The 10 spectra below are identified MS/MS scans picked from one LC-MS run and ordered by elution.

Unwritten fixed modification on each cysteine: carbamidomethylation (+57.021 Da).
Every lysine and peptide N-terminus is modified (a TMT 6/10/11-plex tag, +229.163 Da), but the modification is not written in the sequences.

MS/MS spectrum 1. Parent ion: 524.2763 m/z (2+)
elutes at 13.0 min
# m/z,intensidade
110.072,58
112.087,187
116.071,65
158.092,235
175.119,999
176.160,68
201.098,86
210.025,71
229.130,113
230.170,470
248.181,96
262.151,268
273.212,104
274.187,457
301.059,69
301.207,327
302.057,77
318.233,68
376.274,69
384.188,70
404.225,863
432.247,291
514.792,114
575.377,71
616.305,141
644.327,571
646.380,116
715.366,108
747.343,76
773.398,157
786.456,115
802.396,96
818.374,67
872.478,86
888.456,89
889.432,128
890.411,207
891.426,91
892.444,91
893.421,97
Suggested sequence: AMPDASAR 99%
PTMs: only the fixed ones
Peak identities: 112.087 = imm(R-NH3), 158.092 = y1-NH3, 175.119 = y1, 229.130 = y2-NH3, 230.170 = intact tag, 273.212 = a1, 301.207 = b1, 404.225 = y4, 432.247 = b2, 616.305 = y6, 644.327 = b4, 715.366 = b5, 747.343 = y7, 802.396 = b6

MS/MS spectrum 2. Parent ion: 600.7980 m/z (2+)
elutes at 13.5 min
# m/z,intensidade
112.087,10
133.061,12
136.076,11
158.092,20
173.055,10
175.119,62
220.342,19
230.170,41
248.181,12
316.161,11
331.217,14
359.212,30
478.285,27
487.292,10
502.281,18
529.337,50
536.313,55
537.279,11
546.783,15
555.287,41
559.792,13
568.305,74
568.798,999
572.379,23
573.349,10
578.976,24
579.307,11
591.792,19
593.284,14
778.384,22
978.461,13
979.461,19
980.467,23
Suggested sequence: EFGM(ox)GTSAR 90%
PTMs: oxidation on M4 | Protein match: Molybdenum-pterin-binding protein (DQK91_11315, A0A6P1ZGM8)
Peak identities: 112.087 = imm(R-NH3), 158.092 = y1-NH3, 175.119 = y1, 230.170 = intact tag, 316.161 = y3-NH3, 331.217 = a1, 359.212 = b1, 478.285 = a2, 568.798 = parent-CH4SO(2+), 591.792 = parent-H2O(2+), 778.384 = y8-CH4SO

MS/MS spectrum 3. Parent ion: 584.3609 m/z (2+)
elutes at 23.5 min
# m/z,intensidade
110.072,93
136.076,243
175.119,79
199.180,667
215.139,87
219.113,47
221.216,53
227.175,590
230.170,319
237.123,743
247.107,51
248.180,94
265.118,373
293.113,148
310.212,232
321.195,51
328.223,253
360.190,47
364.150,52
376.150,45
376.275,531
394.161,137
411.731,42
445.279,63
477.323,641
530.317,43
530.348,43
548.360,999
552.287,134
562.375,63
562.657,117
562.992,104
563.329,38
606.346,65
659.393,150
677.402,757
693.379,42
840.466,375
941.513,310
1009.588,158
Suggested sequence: GGYVSVK 90%
PTMs: only the fixed ones | Protein match: Carbamoyl phosphate synthase large chain (carB, A0ABX6NID7)
Peak identities: 136.076 = imm(Y), 230.170 = intact tag, 376.275 = y1, 562.375 = y3, 606.346 = b4, 693.379 = b5

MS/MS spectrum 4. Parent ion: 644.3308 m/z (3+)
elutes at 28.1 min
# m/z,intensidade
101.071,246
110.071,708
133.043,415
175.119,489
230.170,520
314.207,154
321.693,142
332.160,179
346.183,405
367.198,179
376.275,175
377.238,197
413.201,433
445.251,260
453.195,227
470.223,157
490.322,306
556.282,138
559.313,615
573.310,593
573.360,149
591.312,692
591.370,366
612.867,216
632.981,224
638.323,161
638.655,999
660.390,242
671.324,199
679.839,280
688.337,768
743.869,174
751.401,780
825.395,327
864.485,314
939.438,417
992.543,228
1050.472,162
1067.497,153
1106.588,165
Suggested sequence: FITCIQNHDQVGNR 99%
PTMs: only the fixed ones | Protein match: Malto-oligosyltrehalose trehalohydrolase (treZ, A0A6P1ZES5)
Peak identities: 101.071 = imm(Q), 110.071 = imm(H), 133.043 = imm(C(cam)), 175.119 = y1, 230.170 = intact tag, 346.183 = y3, 377.238 = b1, 413.201 = y7(2+), 445.251 = y4, 470.223 = y8(2+), 490.322 = b2, 556.282 = y5-NH3, 573.310 = y5, 573.360 = b3-H2O, 591.370 = b3, 638.323 = parent-H2O(3+), 638.655 = parent-NH3(3+), 671.324 = b9-NH3(2+), 679.839 = b9(2+), 688.337 = y6, 743.869 = b10(2+), 751.401 = b4, 825.395 = y7, 864.485 = b5, 939.438 = y8, 992.543 = b6, 1050.472 = y9-NH3, 1067.497 = y9, 1106.588 = b7

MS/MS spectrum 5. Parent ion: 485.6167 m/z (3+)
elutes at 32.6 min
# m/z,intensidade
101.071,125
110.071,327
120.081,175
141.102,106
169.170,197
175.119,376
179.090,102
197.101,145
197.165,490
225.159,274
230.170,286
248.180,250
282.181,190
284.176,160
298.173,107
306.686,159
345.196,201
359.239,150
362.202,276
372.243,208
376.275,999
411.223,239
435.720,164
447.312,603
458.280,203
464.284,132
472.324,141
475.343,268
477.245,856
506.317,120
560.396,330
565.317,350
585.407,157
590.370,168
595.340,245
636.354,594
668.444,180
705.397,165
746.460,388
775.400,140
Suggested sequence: DLHQM(ox)LIALR 99%
PTMs: oxidation on M5
Peak identities: 101.071 = imm(Q), 110.071 = imm(H), 175.119 = y1, 230.170 = intact tag, 298.173 = b3(2+), 345.196 = b1, 359.239 = y3, 362.202 = b4(2+), 435.720 = b5(2+), 458.280 = b2, 464.284 = parent-CH4SO(3+), 472.324 = y4, 585.407 = y5, 595.340 = b3, 668.444 = y6-CH4SO

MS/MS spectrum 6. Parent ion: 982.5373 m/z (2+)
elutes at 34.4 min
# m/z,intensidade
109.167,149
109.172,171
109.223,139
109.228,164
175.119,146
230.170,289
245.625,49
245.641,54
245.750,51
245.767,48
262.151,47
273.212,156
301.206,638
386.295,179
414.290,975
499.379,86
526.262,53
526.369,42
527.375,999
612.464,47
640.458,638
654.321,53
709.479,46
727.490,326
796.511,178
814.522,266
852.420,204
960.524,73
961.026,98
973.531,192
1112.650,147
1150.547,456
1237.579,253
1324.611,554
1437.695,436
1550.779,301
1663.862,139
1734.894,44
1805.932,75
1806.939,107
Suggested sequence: AIIISSPSNPTGATYSR 99%
PTMs: only the fixed ones
Peak identities: 175.119 = y1, 230.170 = intact tag, 262.151 = y2, 273.212 = a1, 301.206 = b1, 386.295 = a2, 414.290 = b2, 499.379 = a3, 526.262 = y4, 527.375 = b3, 612.464 = a4, 640.458 = b4, 654.321 = y6, 709.479 = b5-H2O, 727.490 = b5, 796.511 = b6-H2O, 814.522 = b6, 852.420 = y8, 973.531 = parent-H2O(2+), 1112.650 = b9, 1150.547 = y11, 1237.579 = y12, 1324.611 = y13, 1437.695 = y14, 1550.779 = y15, 1663.862 = y16

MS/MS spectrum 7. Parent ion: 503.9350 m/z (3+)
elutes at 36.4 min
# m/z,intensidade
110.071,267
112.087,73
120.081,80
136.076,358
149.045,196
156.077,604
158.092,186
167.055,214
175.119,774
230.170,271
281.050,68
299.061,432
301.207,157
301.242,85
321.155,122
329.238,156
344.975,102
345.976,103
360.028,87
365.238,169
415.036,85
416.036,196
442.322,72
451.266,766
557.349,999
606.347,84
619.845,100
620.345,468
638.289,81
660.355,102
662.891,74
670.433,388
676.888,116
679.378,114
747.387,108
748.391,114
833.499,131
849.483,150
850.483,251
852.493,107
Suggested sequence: GEPFLVGDGYAR 90%
PTMs: only the fixed ones
Peak identities: 112.087 = imm(R-NH3), 120.081 = imm(F), 136.076 = imm(Y), 158.092 = y1-NH3, 175.119 = y1, 230.170 = intact tag, 638.289 = y6, 660.355 = b4

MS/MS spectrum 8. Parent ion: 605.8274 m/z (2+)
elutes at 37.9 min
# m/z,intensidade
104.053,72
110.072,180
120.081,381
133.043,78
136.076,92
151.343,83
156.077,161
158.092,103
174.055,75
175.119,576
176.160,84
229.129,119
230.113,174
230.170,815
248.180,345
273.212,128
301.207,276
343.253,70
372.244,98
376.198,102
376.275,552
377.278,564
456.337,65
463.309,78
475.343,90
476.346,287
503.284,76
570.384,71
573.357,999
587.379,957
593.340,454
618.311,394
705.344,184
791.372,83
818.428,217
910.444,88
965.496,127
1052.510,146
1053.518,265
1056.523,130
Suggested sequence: AAMDSLFAR 99%
PTMs: only the fixed ones
Peak identities: 104.053 = imm(M), 120.081 = imm(F), 158.092 = y1-NH3, 175.119 = y1, 229.129 = y2-NH3, 230.170 = intact tag, 273.212 = a1, 301.207 = b1, 372.244 = b2, 376.198 = y3-NH3, 503.284 = b3, 593.340 = y5, 618.311 = b4, 705.344 = b5, 818.428 = b6, 910.444 = y8, 965.496 = b7

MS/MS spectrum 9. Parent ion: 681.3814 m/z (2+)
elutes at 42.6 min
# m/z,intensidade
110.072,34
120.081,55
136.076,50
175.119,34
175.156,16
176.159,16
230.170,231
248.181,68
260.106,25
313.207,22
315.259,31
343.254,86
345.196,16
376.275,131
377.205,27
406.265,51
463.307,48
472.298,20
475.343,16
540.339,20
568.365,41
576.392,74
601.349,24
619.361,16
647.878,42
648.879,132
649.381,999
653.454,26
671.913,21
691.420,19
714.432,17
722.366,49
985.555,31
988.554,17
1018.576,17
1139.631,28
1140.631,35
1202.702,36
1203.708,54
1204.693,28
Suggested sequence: M(ox)FFDISK 90%
PTMs: oxidation on M1 | Protein match: Cupin domain-containing protein (DQK91_10375, A0A6P1ZFU3)
Peak identities: 120.081 = imm(F), 230.170 = intact tag, 376.275 = y1, 377.205 = b1, 463.307 = y2, 576.392 = y3, 649.381 = parent-CH4SO(2+), 691.420 = y4, 722.366 = b4-CH4SO, 985.555 = y6

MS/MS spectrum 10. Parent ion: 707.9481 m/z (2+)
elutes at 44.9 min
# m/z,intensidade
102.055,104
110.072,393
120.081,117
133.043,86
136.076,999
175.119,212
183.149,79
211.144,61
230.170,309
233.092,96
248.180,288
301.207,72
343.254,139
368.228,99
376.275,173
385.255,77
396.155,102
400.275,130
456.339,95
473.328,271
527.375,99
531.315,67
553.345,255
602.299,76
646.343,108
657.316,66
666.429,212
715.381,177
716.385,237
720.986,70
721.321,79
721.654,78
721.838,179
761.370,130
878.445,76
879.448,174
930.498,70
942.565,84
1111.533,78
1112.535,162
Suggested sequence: LLALCAAPK 90%
PTMs: only the fixed ones | Protein match: ATP-dependent RecD-like DNA helicase (DQK91_14530, A0A6P1ZDU4)
Peak identities: 133.043 = imm(C(cam)), 230.170 = intact tag, 343.254 = b1, 376.275 = y1, 456.339 = b2, 473.328 = y2, 527.375 = b3, 942.565 = b7

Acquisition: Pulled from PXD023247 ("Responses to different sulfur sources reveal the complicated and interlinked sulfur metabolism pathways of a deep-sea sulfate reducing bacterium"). Sampled organism(s): Oceanidesulfovibrio marinus. Cells lysed by sonication in 8 M urea; reduced, alkylated, trypsin digested; TMT labelled, pooled; high-pH reverse-phase fractionation; nanoLC-MS/MS on Q Exactive Plus, NSI positive mode, data-dependent acquisition. Sample details: run type: fraction series; strain: CS1; material: cells. Digested with trypsin. The peptide ions were fragmented by HCD; the mass spectrometer was Q Exactive Plus.